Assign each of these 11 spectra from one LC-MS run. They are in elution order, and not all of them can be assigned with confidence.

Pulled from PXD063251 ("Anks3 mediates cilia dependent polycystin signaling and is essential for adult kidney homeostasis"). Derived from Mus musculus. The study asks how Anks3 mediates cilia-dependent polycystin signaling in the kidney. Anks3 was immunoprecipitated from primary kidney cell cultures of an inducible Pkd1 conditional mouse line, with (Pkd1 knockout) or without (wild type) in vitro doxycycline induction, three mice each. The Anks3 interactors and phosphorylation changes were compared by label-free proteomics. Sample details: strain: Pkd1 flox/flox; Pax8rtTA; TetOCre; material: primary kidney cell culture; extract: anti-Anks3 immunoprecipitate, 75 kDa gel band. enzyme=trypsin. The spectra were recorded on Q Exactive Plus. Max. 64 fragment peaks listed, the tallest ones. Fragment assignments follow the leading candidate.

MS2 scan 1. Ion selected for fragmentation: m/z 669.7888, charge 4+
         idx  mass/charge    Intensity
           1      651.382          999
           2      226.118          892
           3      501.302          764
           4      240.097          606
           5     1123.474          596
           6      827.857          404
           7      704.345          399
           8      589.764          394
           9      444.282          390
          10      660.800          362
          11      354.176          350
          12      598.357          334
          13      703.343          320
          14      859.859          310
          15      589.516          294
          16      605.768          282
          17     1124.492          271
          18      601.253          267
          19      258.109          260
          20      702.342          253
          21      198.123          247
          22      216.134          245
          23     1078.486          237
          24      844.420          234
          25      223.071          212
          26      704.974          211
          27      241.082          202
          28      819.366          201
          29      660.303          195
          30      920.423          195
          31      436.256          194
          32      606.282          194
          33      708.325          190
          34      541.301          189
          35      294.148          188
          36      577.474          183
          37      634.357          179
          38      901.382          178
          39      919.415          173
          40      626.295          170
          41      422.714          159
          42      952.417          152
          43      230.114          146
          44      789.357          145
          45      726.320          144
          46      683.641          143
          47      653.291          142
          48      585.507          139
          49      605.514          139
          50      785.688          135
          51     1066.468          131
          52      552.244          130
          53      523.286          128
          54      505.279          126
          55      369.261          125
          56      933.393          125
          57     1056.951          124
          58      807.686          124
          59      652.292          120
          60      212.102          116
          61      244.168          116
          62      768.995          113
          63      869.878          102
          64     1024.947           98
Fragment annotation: 859.859 y15 2+, 933.393 y16 2+, 605.514 y21 4+, 258.109 b2, 901.382 y16-CH4SO 2+, 240.097 b2-H2O, 241.082 b2-NH3, 230.114 a2, 605.768 y21 4+ isotope
Sequence: EQPQQTVM[Oxidation]PDHSQSASHM[Dioxidation]ETTMK
P(correct): 0.20
Other contenders: EQPQQTVM[Oxidation]PDHSQSASHMETTM[Dioxidation]K (confidence 0.05)
These differ only in where the modification sits.

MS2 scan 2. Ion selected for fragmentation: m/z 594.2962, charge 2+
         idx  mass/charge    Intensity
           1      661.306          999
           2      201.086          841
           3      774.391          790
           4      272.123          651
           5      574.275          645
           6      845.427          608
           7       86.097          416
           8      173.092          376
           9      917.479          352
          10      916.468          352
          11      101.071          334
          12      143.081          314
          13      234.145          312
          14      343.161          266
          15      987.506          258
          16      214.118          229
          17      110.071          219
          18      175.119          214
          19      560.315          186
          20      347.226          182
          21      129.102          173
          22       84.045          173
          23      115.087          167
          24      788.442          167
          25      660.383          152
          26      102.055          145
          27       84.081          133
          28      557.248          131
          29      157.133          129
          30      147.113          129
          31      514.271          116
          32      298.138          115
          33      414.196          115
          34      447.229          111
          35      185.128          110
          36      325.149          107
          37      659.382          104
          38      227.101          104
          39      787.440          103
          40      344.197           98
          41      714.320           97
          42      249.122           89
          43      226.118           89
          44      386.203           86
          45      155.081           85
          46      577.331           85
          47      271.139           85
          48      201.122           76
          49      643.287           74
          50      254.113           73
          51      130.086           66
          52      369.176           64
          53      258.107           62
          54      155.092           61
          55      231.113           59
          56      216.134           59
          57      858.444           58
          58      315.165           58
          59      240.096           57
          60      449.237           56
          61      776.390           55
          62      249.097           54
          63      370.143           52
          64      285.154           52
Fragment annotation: 175.119 y1, 574.275 y4, 661.306 y5, 774.391 y6, 845.427 y7, 916.468 y8, 987.506 y9, 201.086 b2, 272.123 b3, 343.161 b4, 414.196 b5, 557.248 y4-NH3, 254.113 b3-H2O, 325.149 b4-H2O, 173.092 a2, 315.165 a4, 386.203 a5, 115.087 int AA-CO, 143.081 int AA, 157.133 int AL-CO, 185.128 int AL, 201.122 int LS, 214.118 int AAA, 226.118 int PQ, 84.045 imm E-H2O, 86.097 imm L/I, 101.071 imm Q, 102.055 imm E, 917.479 y8 isotope
Sequence: AEAAALSPQC[Propionamide]R
P(correct): 0.70

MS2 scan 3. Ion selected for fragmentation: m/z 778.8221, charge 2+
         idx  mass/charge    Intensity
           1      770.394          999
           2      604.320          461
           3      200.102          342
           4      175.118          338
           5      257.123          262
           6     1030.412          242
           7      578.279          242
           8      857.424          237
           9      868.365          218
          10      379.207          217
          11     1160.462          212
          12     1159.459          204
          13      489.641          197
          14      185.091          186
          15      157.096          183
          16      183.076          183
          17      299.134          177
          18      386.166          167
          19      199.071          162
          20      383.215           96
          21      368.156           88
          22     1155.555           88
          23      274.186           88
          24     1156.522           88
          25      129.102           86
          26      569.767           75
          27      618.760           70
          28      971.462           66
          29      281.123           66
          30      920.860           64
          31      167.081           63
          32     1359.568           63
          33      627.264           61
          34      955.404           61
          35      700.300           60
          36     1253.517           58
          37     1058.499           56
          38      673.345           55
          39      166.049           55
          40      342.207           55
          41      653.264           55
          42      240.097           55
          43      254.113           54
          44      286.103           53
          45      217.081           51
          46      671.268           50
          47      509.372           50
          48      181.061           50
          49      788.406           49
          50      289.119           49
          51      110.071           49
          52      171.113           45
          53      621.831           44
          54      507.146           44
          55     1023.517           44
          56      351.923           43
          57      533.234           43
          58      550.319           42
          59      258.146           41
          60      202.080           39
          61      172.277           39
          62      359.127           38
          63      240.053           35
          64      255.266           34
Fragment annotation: 175.118 y1, 379.207 y3, 604.320 y5, 868.365 y7, 955.404 y8, 1253.517 y11, 627.264 y11 2+, 217.081 b2, 673.345 y6-H3PO4, 770.394 y7-H3PO4, 857.424 y8-H3PO4, 971.462 y9-H3PO4, 1058.499 y10-H3PO4, 1155.555 y11-H3PO4, 578.279 y11-H3PO4 2+, 618.760 y11-NH3 2+, 199.071 b2-H2O, 286.103 b3-H2O, 671.268 b7-H2O, 157.096 int SP-CO, 167.081 int SP-H2O, 185.091 int SP, 202.080 int SN, 281.123 int PSN-H2O, 299.134 int PSN, 386.166 int SPSN
Sequence: ESSPSNSPS[Phospho]PQGFR
P(correct): 0.99
Calculated mass: 1555.6304 Da | Precursor mass error: -0.5 ppm | Share of listed intensity explained: 57% | Order not shown by the fragments: E1-S2, P4-N6, P8-S9, P10-Q11, G12-F13

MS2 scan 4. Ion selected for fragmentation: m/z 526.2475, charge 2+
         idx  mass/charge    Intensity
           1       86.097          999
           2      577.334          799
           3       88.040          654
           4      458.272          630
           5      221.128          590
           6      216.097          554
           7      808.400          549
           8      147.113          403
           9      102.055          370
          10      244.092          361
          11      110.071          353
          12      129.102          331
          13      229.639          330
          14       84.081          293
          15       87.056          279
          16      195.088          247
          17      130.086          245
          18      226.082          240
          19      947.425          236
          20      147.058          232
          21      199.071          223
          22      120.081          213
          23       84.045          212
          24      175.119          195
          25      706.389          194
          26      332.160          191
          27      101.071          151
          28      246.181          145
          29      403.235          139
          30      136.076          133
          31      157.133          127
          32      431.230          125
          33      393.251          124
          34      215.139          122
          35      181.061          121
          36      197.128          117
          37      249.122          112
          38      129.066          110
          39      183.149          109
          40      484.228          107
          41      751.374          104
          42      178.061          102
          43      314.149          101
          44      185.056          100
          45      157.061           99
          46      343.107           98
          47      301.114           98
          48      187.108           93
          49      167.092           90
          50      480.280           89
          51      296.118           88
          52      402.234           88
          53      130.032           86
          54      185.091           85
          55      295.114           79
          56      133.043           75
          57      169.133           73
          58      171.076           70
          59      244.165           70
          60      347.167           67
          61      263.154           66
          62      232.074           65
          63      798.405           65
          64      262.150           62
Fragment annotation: 147.113 y1, 246.181 y2, 393.251 y3, 480.280 y4, 577.334 y5, 751.374 y6, 808.400 y7, 244.092 b2, 301.114 b3, 129.102 y1-H2O, 130.086 y1-NH3, 226.082 b2-H2O, 87.056 a1, 216.097 a2, 314.149 int PSF-H2O, 332.160 int PSF, 431.230 int PSFV, 84.045 imm E-H2O, 84.081 imm K-NH3, 102.055 imm E, 120.081 imm F
Sequence: NEGC[Propionamide]PSFVK
P(correct): 0.90
Calculated mass: 1050.4804 Da | Precursor mass error: +0.0 ppm | Share of listed intensity explained: 43% | Order not shown by the fragments: N1-E2

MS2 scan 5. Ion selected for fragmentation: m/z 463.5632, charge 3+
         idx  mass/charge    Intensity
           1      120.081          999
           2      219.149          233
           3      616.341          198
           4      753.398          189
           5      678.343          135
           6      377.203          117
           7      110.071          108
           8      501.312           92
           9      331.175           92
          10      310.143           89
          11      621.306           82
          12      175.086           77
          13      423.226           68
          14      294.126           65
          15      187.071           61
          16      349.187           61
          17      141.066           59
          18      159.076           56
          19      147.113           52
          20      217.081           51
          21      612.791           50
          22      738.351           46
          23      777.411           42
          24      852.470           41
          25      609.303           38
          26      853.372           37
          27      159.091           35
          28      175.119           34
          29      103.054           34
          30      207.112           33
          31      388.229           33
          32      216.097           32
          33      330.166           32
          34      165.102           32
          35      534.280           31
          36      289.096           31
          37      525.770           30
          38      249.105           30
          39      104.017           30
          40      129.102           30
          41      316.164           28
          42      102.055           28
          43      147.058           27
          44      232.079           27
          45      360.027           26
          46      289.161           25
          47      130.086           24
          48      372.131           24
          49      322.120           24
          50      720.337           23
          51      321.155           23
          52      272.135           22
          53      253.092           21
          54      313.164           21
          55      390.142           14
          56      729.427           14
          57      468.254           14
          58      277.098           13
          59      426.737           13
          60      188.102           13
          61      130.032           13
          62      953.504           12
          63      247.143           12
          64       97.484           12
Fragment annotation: 175.119 y1, 289.161 y2, 388.229 y3, 501.312 y4, 616.341 y5, 753.398 y6, 377.203 y6 2+, 852.470 y7, 426.737 y7 2+, 953.504 y8, 534.280 y9 2+, 621.306 y10 2+, 322.120 b2, 272.135 y2-NH3, 468.254 y8-H2O 2+, 525.770 y9-NH3 2+, 612.791 y10-NH3 2+, 294.126 a2, 188.102 int NT-CO, 216.097 int NT, 253.092 int HD, 289.096 int C[Propionamide]N, 372.131 int C[Propionamide]NT-H2O, 390.142 int C[Propionamide]NT, 110.071 imm H, 120.081 imm F
Sequence: FC[Propionamide]NTVHDIVNR
P(correct): 0.90
Calculated mass: 1387.6667 Da | Precursor mass error: +0.8 ppm | Share of listed intensity explained: 57% | Order not shown by the fragments: none

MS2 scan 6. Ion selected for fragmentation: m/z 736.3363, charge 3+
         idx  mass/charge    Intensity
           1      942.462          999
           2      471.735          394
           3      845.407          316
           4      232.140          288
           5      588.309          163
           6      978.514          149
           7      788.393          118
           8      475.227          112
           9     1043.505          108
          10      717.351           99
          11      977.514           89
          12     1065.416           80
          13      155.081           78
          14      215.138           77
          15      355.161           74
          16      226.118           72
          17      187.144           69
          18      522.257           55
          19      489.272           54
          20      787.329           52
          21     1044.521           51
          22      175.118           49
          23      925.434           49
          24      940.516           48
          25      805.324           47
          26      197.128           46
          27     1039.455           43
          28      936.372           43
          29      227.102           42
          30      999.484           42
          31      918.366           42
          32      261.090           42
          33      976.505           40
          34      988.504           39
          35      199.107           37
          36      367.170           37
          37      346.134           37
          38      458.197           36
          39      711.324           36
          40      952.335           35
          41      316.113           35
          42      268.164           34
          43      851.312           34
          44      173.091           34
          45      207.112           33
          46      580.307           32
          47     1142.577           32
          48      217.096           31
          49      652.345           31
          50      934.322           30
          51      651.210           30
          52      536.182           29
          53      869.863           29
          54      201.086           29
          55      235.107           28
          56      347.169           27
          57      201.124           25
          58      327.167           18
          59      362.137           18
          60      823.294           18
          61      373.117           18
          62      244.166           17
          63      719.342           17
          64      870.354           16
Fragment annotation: 175.118 y1, 232.140 y2, 347.169 y3, 475.227 y4, 588.309 y5, 717.351 y6, 788.393 y7, 845.407 y8, 942.462 y9, 471.735 y9 2+, 1043.505 y10, 522.257 y10 2+, 1142.577 y11, 215.138 b2, 936.372 b8, 1065.416 b9, 458.197 y4-NH3, 925.434 y9-NH3, 197.128 b2-H2O, 268.164 b3-H2O, 787.329 b7-H2O, 918.366 b8-H2O, 187.144 a2, 155.081 int PG, 173.091 int TA, 199.107 int TP, 201.086 int AE, 201.124 int VT, 226.118 int PGA, 261.090 int ME, 316.113 int AED, 327.167 int TPGA, 355.161 int PGAE, 362.137 int TME, 536.182 int C[Propionamide]TME
Sequence: ITAEDC[Propionamide]TMEVTPGAEIQDGR
P(correct): 0.70

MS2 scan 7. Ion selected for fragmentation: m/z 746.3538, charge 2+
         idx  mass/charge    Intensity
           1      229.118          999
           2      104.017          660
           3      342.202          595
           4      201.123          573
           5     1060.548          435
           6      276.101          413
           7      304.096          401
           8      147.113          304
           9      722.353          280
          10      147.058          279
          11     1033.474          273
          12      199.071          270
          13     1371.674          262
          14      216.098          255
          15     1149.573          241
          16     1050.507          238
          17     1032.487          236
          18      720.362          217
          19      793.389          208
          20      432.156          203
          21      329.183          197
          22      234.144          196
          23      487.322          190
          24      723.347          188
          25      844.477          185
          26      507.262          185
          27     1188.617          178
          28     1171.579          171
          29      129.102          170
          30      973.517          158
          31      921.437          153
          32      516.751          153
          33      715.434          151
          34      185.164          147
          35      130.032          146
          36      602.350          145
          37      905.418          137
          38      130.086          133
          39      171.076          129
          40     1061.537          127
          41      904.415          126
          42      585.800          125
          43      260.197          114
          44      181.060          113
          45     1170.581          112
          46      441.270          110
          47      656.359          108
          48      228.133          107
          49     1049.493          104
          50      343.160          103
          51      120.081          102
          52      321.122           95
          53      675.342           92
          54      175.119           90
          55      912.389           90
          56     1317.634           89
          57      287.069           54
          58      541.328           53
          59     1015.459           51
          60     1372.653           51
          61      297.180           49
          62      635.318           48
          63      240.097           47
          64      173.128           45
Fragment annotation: 147.113 y1, 260.197 y2, 487.322 y4, 602.350 y5, 715.434 y6, 844.477 y7, 973.517 y8, 1060.548 y9, 1188.617 y10, 304.096 b2, 432.156 b3, 129.102 y1-H2O, 130.086 y1-NH3, 1171.579 y10-NH3, 585.800 y10-H2O 2+, 147.058 a1, 276.101 a2, 343.160 int LDN
Sequence: C[Propionamide]EQSEELDNLIK
P(correct): 0.75

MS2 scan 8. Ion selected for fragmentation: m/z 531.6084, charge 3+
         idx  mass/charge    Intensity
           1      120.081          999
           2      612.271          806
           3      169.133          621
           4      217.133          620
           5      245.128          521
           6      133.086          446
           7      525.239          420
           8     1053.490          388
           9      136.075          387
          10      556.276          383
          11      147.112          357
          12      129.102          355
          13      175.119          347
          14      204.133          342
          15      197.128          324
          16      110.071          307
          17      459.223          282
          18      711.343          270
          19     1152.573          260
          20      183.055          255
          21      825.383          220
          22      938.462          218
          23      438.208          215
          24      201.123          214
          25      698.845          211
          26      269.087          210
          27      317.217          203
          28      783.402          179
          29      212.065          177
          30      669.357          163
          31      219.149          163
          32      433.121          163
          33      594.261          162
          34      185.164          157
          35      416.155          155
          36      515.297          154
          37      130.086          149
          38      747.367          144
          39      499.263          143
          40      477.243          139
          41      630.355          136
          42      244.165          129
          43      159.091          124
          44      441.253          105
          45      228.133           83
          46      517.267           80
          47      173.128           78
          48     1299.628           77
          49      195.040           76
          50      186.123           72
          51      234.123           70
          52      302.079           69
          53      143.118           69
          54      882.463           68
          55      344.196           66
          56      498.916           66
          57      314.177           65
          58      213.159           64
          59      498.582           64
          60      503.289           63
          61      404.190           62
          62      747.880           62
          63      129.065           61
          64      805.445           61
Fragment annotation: 147.112 y1, 204.133 y2, 438.208 y4, 525.239 y5, 612.271 y6, 711.343 y7, 825.383 y8, 938.462 y9, 1053.490 y10, 1152.573 y11, 1299.628 y12, 698.845 y13 2+, 747.367 y14 2+, 498.582 y14 3+, 197.128 b2, 441.253 b4, 882.463 b8, 129.102 y1-H2O, 130.086 y1-NH3, 186.123 y2-H2O, 594.261 y6-H2O, 404.190 y8-H2O 2+, 169.133 a2, 217.133 int PF-CO, 228.133 int LN, 245.128 int PF, 344.196 int PFV, 459.223 int PFVD, 556.276 int PPFVD, 669.357 int PPFVDL, 110.071 imm H, 120.081 imm F, 498.916 y14 3+ isotope
Sequence: VPPFVDLNVSSHD[Dehydrated]GK
P(correct): 0.80
Other contenders: VPPFVDLNVSS[Dehydrated]HDGK (confidence 0.10)
These differ only in where the modification sits.

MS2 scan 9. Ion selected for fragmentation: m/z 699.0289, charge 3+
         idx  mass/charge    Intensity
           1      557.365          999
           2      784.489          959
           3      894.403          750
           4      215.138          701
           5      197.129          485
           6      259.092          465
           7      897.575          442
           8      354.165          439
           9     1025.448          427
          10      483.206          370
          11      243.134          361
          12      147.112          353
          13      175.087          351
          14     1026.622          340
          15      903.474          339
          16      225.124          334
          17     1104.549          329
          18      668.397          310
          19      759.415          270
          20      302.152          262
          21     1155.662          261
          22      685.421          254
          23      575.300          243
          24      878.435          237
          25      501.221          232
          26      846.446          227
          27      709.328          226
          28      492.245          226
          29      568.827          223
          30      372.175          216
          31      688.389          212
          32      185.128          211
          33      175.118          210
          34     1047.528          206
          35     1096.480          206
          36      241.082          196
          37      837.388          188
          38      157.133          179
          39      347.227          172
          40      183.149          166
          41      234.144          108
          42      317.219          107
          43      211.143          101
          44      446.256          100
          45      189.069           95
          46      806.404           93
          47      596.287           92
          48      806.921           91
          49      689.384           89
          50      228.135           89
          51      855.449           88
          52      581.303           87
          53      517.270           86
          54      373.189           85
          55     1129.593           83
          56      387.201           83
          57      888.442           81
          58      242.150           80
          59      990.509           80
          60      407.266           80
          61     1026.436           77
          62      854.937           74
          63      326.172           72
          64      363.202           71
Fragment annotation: 147.112 y1, 317.219 y3, 446.256 y4, 575.300 y5, 688.389 y6, 759.415 y7, 846.446 y8, 903.474 y9, 990.509 y10, 1047.528 y11, 1104.549 y12, 806.404 y17 2+, 854.937 y18 2+, 185.128 b2, 387.201 b3, 581.303 b5, 878.435 b8, 157.133 a2, 228.135 int LGG, 354.165 int LEE-H2O, 363.202 int PPPA, 372.175 int LEE, 492.245 int PPPAE
Sequence: IAW[Oxidation]PPPAELGGSGSALEEGIK
P(correct): 0.90
Calculated mass: 2094.0633 Da | Precursor mass error: +0.7 ppm | Share of listed intensity explained: 29% | Order not shown by the fragments: I1-A2, P6-E8, G19-I20

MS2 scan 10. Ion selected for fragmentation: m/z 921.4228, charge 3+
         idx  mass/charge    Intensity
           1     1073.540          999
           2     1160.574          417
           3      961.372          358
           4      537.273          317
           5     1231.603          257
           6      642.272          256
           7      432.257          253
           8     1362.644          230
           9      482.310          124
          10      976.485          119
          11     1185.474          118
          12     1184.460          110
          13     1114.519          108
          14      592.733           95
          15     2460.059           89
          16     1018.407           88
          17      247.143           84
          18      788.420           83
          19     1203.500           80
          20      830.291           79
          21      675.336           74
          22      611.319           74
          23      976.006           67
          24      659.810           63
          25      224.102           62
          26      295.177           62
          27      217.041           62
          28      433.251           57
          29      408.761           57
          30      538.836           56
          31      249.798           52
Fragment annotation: 432.257 y4, 675.336 y6, 788.420 y7, 976.485 y9, 1073.540 y10, 537.273 y10 2+, 1160.574 y11, 1231.603 y12, 1362.644 y13, 961.372 b8, 1018.407 b9, 1184.460 b11-H2O, 592.733 b11-H2O 2+, 642.272 b12-H2O 2+
Sequence: SMDHFDDIGPSVVMASPGMIQN[Deamidated]GLSR
P(correct): 0.90
Calculated mass: 2761.2510 Da | Precursor mass error: -1.6 ppm | Share of listed intensity explained: 74% | Order not shown by the fragments: S1-I8, P10-V13, G18-M19, Q21-N22, G23-R26

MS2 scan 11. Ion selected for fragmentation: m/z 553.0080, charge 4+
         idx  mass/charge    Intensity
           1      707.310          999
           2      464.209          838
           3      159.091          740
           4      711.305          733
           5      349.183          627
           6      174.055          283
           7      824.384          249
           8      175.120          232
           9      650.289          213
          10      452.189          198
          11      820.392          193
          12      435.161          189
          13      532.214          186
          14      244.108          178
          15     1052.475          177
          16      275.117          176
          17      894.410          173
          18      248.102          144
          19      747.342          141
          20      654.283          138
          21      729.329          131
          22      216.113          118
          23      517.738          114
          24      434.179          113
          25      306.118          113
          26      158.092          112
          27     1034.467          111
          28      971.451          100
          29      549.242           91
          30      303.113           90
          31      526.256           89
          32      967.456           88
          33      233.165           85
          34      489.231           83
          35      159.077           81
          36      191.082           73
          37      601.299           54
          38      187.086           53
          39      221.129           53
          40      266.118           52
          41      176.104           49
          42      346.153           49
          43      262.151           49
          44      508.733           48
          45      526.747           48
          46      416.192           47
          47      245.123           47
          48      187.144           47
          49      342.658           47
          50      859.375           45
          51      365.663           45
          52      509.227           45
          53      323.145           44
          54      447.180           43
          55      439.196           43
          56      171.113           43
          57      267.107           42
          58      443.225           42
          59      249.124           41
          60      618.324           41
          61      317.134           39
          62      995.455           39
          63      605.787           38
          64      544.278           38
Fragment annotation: 175.120 y1, 262.151 y2, 349.183 y3, 464.209 y4, 650.289 y5, 707.310 y6, 820.392 y7, 967.456 y8, 323.145 b3, 452.189 b4, 549.242 b5, 747.342 b7, 894.410 b8, 995.455 b9, 1052.475 b10, 526.747 b10 2+, 245.123 y2-NH3, 447.180 y4-NH3, 317.134 y5-NH3 2+, 306.118 b3-NH3, 434.179 b4-H2O, 435.161 b4-NH3, 532.214 b5-NH3, 266.118 b5-H2O 2+, 729.329 b7-H2O, 365.663 b7-NH3 2+, 439.196 b8-NH3 2+, 489.231 b9-H2O 2+, 1034.467 b10-H2O, 517.738 b10-H2O 2+, 158.092 a2, 159.077 int TG, 171.113 int LG, 216.113 int GW-CO, 221.129 int TF-CO, 244.108 int GW, 248.102 int GW[Trp->Kynurenin], 249.124 int TF, 267.107 int HE, 443.225 int PPTF, 544.278 int PPTFT, 601.299 int PPTFTG, 159.091 imm W
Sequence: QGHEPPTFTGW[Trp->Kynurenin]FLGWDSSR
P(correct): 0.50
Other contenders: QGHEPPTFTGWFLGW[Trp->Kynurenin]DSSR (confidence 0.35)
These differ only in where the modification sits.